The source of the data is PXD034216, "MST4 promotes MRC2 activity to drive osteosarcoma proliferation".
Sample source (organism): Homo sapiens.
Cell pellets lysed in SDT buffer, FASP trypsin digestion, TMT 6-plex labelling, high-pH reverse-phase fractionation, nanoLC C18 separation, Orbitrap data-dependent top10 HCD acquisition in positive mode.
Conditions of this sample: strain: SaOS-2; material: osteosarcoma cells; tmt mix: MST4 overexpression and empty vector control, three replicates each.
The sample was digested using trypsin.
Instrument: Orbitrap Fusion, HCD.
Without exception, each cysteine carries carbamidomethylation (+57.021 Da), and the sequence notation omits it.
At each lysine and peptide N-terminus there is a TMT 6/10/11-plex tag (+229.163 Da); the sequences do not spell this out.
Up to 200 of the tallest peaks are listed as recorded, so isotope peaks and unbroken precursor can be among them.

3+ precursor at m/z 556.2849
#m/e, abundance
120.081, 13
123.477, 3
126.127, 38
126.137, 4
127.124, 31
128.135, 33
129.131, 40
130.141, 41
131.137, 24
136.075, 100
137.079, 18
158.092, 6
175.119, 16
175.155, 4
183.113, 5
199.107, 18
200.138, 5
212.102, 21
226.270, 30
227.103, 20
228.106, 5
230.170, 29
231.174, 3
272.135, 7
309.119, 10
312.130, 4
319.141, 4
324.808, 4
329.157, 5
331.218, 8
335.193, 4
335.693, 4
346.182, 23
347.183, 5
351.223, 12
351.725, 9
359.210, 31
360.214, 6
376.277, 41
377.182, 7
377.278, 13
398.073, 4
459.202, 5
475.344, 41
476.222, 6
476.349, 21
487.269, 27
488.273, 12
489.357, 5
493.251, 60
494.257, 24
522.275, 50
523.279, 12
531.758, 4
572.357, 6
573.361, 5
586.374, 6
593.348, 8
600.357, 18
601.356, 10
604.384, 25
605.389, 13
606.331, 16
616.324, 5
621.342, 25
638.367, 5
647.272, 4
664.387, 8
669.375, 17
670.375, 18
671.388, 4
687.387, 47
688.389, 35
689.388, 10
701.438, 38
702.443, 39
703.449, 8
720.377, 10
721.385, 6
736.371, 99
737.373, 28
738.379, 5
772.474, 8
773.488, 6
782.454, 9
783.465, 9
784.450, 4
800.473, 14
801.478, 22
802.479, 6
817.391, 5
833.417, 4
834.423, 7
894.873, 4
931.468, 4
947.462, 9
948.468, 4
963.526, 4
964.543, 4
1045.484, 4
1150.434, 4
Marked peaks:
| m/z | ion |
|---|---|
| 175.119 | y1 +R |
| 346.182 | y3 +GN |
| 493.251 | y4 +F |
| 606.331 | y5 +I |
| 720.377 | y6 +N |
| 834.423 | y7 +N |
| 931.468 | y8 +P |
| 359.210 | b1 +E |
| 522.275 | b2 +Y |
| 621.342 | b3 +V |
| 736.371 | b4 +D |
| 833.417 | b5 +P |
| 947.462 | b6 +N |
| 158.092 | y1-NH3 |
| 272.135 | y2-NH3 |
| 329.157 | y3-NH3 |
| 476.222 | y4-NH3 |
| 817.391 | y7-NH3 |
| 331.218 | a1 |
| 593.348 | a3 |
| 212.102 | int. PN |
| 319.141 | int. FGN |
| 120.081 | imm(F) |
| 136.075 | imm(Y) |
| 230.170 | whole tag |
| 126.127 | tag reporter |
| 126.137 | tag reporter |
| 127.124 | tag reporter |
| 128.135 | tag reporter |
| 129.131 | tag reporter |
| 130.141 | tag reporter |
| 131.137 | tag reporter |
| 137.079 | imm(Y) 13C |
| 231.174 | whole tag 13C |
| 347.183 | y3 13C |
| 360.214 | b1 13C |
| 494.257 | y4 13C |
| 523.279 | b2 13C |
| 721.385 | y6 13C |
| 737.373 | b4 13C |
| 738.379 | b4 13C2 |
| 948.468 | b6 13C |
Sequences that fit: {"EYVDPNNIFGNR": "99%"}
Modified residues: only the fixed ones; Molecular formula: C71[13C]4H112N19[15N]O23; Matched intensity: 55%; Neutral mass: 1665.833 Da; Order taken from the database: G10-N11